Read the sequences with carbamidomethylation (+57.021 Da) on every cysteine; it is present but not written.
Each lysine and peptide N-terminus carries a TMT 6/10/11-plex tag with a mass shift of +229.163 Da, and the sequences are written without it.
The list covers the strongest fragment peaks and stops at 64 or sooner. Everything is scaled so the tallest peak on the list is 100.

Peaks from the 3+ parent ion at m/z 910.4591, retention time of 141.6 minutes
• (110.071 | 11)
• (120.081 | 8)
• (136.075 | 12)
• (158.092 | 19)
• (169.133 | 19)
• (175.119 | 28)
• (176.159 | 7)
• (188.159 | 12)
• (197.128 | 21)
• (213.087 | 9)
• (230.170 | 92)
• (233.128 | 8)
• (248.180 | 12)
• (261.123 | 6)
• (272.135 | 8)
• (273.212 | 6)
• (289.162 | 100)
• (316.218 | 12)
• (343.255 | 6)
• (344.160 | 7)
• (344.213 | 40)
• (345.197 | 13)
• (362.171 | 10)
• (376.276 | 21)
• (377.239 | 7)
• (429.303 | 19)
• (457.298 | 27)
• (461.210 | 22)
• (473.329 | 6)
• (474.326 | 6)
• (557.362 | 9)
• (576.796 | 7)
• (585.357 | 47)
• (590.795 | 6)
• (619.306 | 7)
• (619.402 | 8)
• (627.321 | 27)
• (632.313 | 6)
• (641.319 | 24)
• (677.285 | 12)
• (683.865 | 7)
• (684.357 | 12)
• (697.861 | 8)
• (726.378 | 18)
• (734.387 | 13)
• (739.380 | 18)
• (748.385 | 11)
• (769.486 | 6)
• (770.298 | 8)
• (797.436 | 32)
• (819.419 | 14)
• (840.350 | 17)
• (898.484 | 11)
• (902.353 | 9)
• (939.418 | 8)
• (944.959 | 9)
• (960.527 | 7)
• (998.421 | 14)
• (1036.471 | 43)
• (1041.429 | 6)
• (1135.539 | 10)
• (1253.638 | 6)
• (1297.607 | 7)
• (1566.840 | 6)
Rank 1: NLQPDTPYTITVVPVYSEGDGGR, carrying a sodium ion in place of a proton (+21.982 Da) at an undetermined site
Estimated confidence: high
Competing matches: n/a
Marked peaks: 136.075 = Imm-Y, 158.092 = y1-NH3+, 169.133 = internal-VP-CO, 175.119 = y1+, 197.128 = internal-VP, 230.170 = whole tag, 233.128 = internal-PY-CO, 261.123 = internal-PY, 272.135 = y3-NH3+, 289.162 = y3+, 316.218 = a1+, 344.160 = internal-TPY-H2O, 344.213 = b1+, 362.171 = internal-TPY, 429.303 = a2+, 457.298 = b2+, 461.210 = y5+, 557.362 = a3+, 585.357 = b3+, 677.285 = y7+, 819.419 = b5+, 840.350 = y8+, 939.418 = y9+, 1036.471 = y10+, 1135.539 = y11+

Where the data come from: The sample analysed here came from Sus scrofa domesticus. Recorded for this sample: material: lung tissue; tmt mix: control and hydrogen sulfide inhalation lung samples; fraction: fraction 4. Digestion was done with trypsin. Setup: Orbitrap Fusion Lumos, HCD.